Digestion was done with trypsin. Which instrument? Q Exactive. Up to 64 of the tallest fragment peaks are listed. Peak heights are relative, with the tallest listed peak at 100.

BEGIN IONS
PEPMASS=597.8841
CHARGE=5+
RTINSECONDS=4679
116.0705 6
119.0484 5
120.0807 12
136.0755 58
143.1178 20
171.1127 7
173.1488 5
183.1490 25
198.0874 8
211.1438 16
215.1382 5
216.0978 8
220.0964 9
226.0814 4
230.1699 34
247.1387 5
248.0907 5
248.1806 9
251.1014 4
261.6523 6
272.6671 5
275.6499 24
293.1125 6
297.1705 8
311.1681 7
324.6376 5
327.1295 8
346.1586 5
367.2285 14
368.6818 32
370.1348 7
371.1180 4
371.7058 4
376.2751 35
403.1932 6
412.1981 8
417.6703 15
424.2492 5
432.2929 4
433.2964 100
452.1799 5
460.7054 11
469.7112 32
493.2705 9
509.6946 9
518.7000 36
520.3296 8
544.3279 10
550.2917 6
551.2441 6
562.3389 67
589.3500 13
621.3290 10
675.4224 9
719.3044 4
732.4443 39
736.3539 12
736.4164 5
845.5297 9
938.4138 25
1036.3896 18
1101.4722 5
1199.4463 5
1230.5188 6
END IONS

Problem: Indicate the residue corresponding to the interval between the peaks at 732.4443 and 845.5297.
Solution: The difference is 113.0854, which corresponds to leucine or isoleucine (L/I), residue mass 113.0841.

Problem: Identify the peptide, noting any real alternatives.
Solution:
1) [TMT6plex]-HGS[Phospho]GADSDYENTQSGDPLLGLEGK[TMT6plex] (99%)

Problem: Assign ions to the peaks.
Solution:
| m/z | ion |
|---|---|
| 376.28 | y1 |
| 433.30 | y2 |
| 562.34 | y3 |
| 675.42 | y4 |
| 732.44 | y5 |
| 845.53 | y6 |
| 367.23 | b1 |
| 424.25 | b2 |
| 324.64 | b4^2 |
| 719.30 | b5 |
| 417.67 | b6^2 |
| 1036.39 | b8 |
| 518.70 | b8^2 |
| 1199.45 | b9 |
| 544.33 | y3-H2O |
| 272.67 | y3-H2O^2 |
| 493.27 | b3-H3PO4 |
| 247.14 | b3-H3PO4^2 |
| 550.29 | b4-H3PO4 |
| 275.65 | b4-H3PO4^2 |
| 621.33 | b5-H3PO4 |
| 311.17 | b5-H3PO4^2 |
| 736.35 | b6-H3PO4 |
| 368.68 | b6-H3PO4^2 |
| 412.20 | b7-H3PO4^2 |
| 452.18 | b7-H2O^2 |
| 938.41 | b8-H3PO4 |
| 469.71 | b8-H3PO4^2 |
| 509.69 | b8-H2O^2 |
| 1101.47 | b9-H3PO4 |
| 551.24 | b9-H3PO4^2 |
| 1230.52 | b10-H3PO4 |
| 143.12 | internal LG-CO |
| 171.11 | internal LG |
| 183.15 | internal PL-CO |
| 198.09 | internal NT-H2O |
| 211.14 | internal PL |
| 216.10 | internal NT |
| 293.11 | internal YE |
| 136.08 | immonium Y |
| 230.17 | intact tag |

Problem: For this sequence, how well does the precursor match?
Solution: The deviation from the calculated m/z of 597.8834 is +1.2 ppm.

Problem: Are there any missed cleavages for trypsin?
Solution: None present.

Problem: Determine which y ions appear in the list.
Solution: y1, y2, y3, y4, y5 and y6.